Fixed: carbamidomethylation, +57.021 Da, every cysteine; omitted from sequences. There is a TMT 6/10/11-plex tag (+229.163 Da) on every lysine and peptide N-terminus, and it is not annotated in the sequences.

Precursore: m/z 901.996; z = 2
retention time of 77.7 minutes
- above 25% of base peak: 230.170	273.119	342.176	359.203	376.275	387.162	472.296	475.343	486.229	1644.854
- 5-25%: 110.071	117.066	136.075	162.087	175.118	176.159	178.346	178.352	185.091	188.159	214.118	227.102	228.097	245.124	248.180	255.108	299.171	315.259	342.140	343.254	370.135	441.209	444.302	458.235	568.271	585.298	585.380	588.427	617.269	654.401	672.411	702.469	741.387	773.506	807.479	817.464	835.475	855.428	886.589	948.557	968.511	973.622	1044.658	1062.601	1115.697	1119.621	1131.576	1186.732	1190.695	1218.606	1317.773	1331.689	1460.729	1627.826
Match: LELSYLNGVPEPSR
Match probability: 99%
Also possible: n/a
Mods: only the fixed ones | Chemical formula: C78[13C]4H132N19[15N]O25 | Calculated monoisotopic mass: 1801.9777 Da | Share of listed intensity explained: 48% | Cleavages seen: 11 of 13 | Cleavage: one end was not made by the enzyme
Marked peaks: 175.118 y1 | 359.203 y3 | 585.298 y5 | 741.387 y7 | 855.428 y8 | 968.511 y9 | 1131.576 y10 | 1218.606 y11 | 1331.689 y12 | 1460.729 y13 | 343.254 b1 | 472.296 b2 | 585.380 b3 | 672.411 b4 | 835.475 b5 | 948.557 b6 | 1062.601 b7 | 1119.621 b8 | 245.124 y2-NH3 | 342.176 y3-NH3 | 568.271 y5-NH3 | 654.401 b4-H2O | 817.464 b5-H2O | 315.259 a1 | 444.302 a2 | 807.479 a5 | 136.075 Y immonium | 230.170 whole tag

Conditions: The study covers Homo sapiens and Mus musculus. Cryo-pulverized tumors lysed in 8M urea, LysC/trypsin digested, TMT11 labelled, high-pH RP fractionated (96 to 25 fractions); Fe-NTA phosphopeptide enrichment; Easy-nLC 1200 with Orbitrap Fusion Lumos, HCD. Recorded for this sample: material: patient-derived xenograft tumor; clinical group: ER-positive breast cancer; fraction: 05. The protein sample was treated with trypsin for digestion. Peptides were fragmented with HCD.